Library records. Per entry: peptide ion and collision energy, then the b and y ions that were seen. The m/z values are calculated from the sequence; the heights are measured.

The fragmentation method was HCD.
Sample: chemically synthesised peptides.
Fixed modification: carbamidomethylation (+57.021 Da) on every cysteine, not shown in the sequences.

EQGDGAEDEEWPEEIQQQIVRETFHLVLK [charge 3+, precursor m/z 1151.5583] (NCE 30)
1598.28 <99>[y(27)++] 1569.77 <36>[y(26)++] 1512.26 <77>[y(25)++] 1483.75 <39>[y(24)++] 1448.23 <136>[y(23)++]
1383.71 <136>[y(22)++] 1326.20 <123>[y(21)++] 1261.67 <147>[y(20)++] 1246.45 <24>[b(11)] 1197.15 <377>[y(19)++]
1104.11 <999>[y(18)++] 1055.59 <63>[y(17)++] 991.07 <60>[y(16)++] 986.57 <21>[y(8)] 926.54 <52>[y(15)++]
870.00 <92>[y(14)++] 805.97 <29>[y(13)++] 756.48 <18>[y(6)] 741.94 <22>[y(12)++] 687.26 <28>[b(7)]
609.41 <35>[y(5)] 571.84 <17>[y(9)++] 558.22 <37>[b(6)] 472.35 <58>[y(4)] 430.16 <52>[b(4)]
359.27 <36>[y(3)] 315.13 <24>[b(3)] 260.20 <35>[y(2)] 258.11 <81>[b(2)] 147.11 <32>[y(1)]

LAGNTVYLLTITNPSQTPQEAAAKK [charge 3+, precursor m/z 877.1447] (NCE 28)
1684.89 <58>[y(16)] 1583.84 <86>[y(15)] 1470.75 <314>[y(14)] 1369.71 <213>[y(13)] 1258.67 <149>[y(24)++]
1255.66 <830>[y(12)] 1223.15 <366>[y(23)++] 1194.64 <66>[y(22)++] 1158.61 <156>[y(11)] 1137.62 <200>[y(21)++]
1087.10 <325>[y(20)++] 1071.58 <148>[y(10)] 1046.59 <70>[b(10)] 1037.56 <999>[y(19)++] 956.03 <430>[y(18)++]
945.54 <113>[b(9)] 943.52 <325>[y(9)] 899.49 <464>[y(17)++] 842.95 <479>[y(16)++] 842.47 <655>[y(8)]
832.46 <106>[b(8)] 792.42 <238>[y(15)++] 745.42 <37>[y(7)] 735.88 <311>[y(14)++] 719.37 <84>[b(7)]
685.36 <210>[y(13)++] 628.34 <564>[y(12)++] 556.31 <173>[b(6)] 536.29 <32>[y(10)++] 488.32 <148>[y(5)]
472.26 <73>[y(9)++] 457.24 <158>[b(5)] 421.74 <111>[y(8)++] 417.28 <114>[y(4)] 356.19 <196>[b(4)]
346.24 <119>[y(3)] 275.21 <58>[y(2)] 242.15 <176>[b(3)] 185.13 <609>[b(2)] 147.11 <82>[y(1)]

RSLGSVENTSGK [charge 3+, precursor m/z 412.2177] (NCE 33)
843.43 <16>[b(8)] 734.37 <41>[y(7)] 729.39 <66>[b(7)] 635.30 <454>[y(6)] 600.35 <272>[b(6)]
506.26 <327>[y(5)] 501.28 <999>[b(5)] 414.25 <324>[b(4)] 392.21 <192>[y(4)] 357.22 <92>[b(3)]
291.17 <313>[y(3)] 251.14 <43>[b(5)++] 244.14 <55>[b(2)] 204.13 <234>[y(2)] 147.11 <185>[y(1)]

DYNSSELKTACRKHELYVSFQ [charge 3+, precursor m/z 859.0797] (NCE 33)
1215.08 <25>[b(20)++] 1149.07 <35>[y(19)++] 1141.55 <60>[b(19)++] 1098.03 <46>[b(18)++] 1092.05 <28>[y(18)++]
1048.50 <82>[b(17)++] 1038.47 <12>[b(9)] 1022.49 <12>[y(8)] 1005.02 <16>[y(16)++] 966.97 <46>[b(16)++]
940.50 <8>[y(15)++] 910.42 <61>[b(15)++] 885.44 <9>[y(7)] 883.95 <14>[y(14)++] 845.90 <13>[b(14)++]
819.91 <15>[y(13)++] 777.37 <12>[b(13)++] 756.39 <9>[y(6)] 696.25 <18>[b(6)] 643.31 <13>[y(5)]
567.20 <10>[b(5)] 480.25 <10>[y(4)] 480.17 <58>[b(4)] 393.14 <97>[b(3)] 381.18 <55>[y(3)]
294.14 <338>[y(2)] 279.10 <188>[b(2)] 147.08 <999>[y(1)]

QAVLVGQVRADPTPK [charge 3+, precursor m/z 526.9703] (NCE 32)
1167.65 <13>[y(11)] 1137.64 <22>[b(11)] 1068.58 <30>[y(10)] 883.50 <8>[y(8)] 784.43 <4>[y(7)]
725.92 <36>[y(14)++] 716.90 <19>[b(14)++] 690.40 <178>[y(13)++] 668.37 <15>[b(13)++] 640.87 <323>[y(12)++]
628.33 <117>[y(6)] 617.85 <6>[b(12)++] 584.33 <426>[y(11)++] 569.32 <4>[b(11)++] 557.29 <9>[y(5)]
534.79 <514>[y(10)++] 506.28 <34>[y(9)++] 442.27 <871>[y(4)] 412.26 <18>[b(4)] 345.21 <44>[y(3)]
299.17 <118>[b(3)] 244.17 <999>[y(2)] 200.10 <148>[b(2)] 173.11 <8>[y(3)++] 147.11 <105>[y(1)]